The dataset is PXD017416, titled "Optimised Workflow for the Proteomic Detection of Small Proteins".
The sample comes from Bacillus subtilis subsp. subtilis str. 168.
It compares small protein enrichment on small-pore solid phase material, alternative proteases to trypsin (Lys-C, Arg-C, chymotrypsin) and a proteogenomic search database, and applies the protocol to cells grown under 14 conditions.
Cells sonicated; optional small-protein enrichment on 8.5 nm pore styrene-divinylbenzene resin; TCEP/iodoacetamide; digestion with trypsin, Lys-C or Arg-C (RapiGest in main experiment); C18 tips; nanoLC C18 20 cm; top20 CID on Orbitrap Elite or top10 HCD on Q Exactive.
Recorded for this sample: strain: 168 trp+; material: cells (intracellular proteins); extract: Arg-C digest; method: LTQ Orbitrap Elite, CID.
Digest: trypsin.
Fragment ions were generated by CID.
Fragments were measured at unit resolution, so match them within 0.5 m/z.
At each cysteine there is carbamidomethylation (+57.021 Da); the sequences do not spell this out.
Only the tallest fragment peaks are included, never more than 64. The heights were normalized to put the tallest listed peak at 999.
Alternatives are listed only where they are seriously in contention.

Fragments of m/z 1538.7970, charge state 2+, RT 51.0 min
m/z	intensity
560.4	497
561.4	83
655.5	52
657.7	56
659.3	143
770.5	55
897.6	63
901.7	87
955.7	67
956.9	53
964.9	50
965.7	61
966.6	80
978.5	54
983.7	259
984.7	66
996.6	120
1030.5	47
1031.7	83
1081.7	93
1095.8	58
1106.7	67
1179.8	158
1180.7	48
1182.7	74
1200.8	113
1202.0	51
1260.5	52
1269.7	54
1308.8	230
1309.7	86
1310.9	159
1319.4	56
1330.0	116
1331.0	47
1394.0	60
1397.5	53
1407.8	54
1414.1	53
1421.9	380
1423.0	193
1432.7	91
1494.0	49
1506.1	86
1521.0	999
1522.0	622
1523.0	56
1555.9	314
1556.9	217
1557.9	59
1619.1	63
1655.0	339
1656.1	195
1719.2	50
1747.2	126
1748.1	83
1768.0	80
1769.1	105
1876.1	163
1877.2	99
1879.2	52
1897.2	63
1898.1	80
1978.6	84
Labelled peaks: no ion series assigned
First choice: not identified